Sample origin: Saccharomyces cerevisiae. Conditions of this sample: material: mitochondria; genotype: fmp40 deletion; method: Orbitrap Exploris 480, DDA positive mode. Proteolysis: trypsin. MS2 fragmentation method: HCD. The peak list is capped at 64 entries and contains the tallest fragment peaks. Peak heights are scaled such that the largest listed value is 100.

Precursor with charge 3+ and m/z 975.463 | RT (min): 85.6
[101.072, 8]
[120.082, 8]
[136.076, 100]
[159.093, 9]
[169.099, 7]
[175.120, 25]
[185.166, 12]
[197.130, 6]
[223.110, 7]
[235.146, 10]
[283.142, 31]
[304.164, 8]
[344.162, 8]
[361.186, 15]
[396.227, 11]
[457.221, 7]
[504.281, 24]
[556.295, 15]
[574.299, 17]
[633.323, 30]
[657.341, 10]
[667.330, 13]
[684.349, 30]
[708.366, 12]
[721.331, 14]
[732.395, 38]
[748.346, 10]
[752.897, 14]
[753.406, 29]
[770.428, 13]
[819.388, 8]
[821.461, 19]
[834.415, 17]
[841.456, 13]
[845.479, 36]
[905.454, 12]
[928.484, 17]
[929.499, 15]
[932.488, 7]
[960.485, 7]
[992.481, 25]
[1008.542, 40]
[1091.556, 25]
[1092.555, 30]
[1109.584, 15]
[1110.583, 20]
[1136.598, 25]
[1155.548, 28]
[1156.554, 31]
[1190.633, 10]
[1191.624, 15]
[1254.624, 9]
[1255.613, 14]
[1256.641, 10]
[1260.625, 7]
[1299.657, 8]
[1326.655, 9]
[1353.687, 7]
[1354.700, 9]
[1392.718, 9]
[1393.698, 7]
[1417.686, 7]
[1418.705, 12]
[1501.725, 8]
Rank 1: VLPVM(ox)GSM(ox)IANDYDSYQYLVESIER
Match probability: 0.90
Elemental formula: C128H198N30O44S2
Intensity explained: 34%
Cleavages seen: 11 of 24
Taxon: Saccharomyces cerevisiae
Precursor neutral mass: 2923.367 Da
Order not fixed by the main ion series: V1-I9, A10-Y13, D14-S15, S22-I23
Matched peaks: 175.12 y1; 304.16 y2; 504.28 y4; 633.32 y5; 732.40 y6; 845.48 y7; 1008.54 y8; 1136.60 y9; 1299.66 y10; 1501.73 y12; 960.49 b9; 185.17 a2; 101.07 immonium Q; 136.08 immonium Y